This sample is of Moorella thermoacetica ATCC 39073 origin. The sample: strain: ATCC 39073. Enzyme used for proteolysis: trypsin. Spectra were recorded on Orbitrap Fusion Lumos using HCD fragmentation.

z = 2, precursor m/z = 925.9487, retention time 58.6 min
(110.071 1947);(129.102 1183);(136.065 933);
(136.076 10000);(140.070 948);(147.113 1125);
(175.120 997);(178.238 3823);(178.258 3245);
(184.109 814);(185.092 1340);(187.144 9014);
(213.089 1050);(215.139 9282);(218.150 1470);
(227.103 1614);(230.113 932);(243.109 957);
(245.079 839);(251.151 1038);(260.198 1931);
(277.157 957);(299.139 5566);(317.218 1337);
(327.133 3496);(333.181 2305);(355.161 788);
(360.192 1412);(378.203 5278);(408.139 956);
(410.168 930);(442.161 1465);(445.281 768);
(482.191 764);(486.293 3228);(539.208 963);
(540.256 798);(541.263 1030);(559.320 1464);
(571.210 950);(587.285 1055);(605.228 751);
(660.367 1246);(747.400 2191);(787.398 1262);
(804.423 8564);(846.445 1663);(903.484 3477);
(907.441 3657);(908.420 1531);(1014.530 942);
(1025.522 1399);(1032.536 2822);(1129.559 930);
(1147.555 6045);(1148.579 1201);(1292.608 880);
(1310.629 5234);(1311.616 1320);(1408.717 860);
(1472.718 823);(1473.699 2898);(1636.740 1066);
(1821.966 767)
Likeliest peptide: TLYYYDEVGSTNQVAK
Confidence: near certain
Modifications: none
Elemental formula: C83H123N19O29
Calculated monoisotopic mass: 1849.8734 Da
Precursor mass error: +5.1 ppm
Backbone bonds with an ion: 14 of 15
Observed mass: 1849.883 Da
Order taken from the database: T1-L2
Peak annotations:
(110.071 1947) [none];(129.102 1183) [y1-H2O];(136.065 933) [none];
(136.076 10000) [imm Y];(140.070 948) [none];(147.113 1125) [y1];
(175.120 997) [none];(178.238 3823) [none];(178.258 3245) [none];
(184.109 814) [none];(185.092 1340) [none];(187.144 9014) [a2];
(213.089 1050) [none];(215.139 9282) [b2];(218.150 1470) [y2];
(227.103 1614) [none];(230.113 932) [none];(243.109 957) [int(NQ)];
(245.079 839) [int(DE)];(251.151 1038) [none];(260.198 1931) [none];
(277.157 957) [int(LY)];(299.139 5566) [int(YY-CO)];(317.218 1337) [y3];
(327.133 3496) [int(YY)];(333.181 2305) [none];(355.161 788) [none];
(360.192 1412) [b3-H2O];(378.203 5278) [b3];(408.139 956) [int(YDE)];
(410.168 930) [none];(442.161 1465) [int(YYD)];(445.281 768) [y4];
(482.191 764) [none];(486.293 3228) [none];(539.208 963) [none];
(540.256 798) [none];(541.263 1030) [b4];(559.320 1464) [y5];
(571.210 950) [none];(587.285 1055) [none];(605.228 751) [int(YYYD)];
(660.367 1246) [y6];(747.400 2191) [y7];(787.398 1262) [y8-NH3];
(804.423 8564) [y8];(846.445 1663) [none];(903.484 3477) [y9];
(907.441 3657) [none];(908.420 1531) [none];(1014.530 942) [y10-H2O];
(1025.522 1399) [none];(1032.536 2822) [y10];(1129.559 930) [y11-H2O];
(1147.555 6045) [y11];(1148.579 1201) [none];(1292.608 880) [y12-H2O];
(1310.629 5234) [y12];(1311.616 1320) [none];(1408.717 860) [none];
(1472.718 823) [none];(1473.699 2898) [y13];(1636.740 1066) [y14];
(1821.966 767) [none]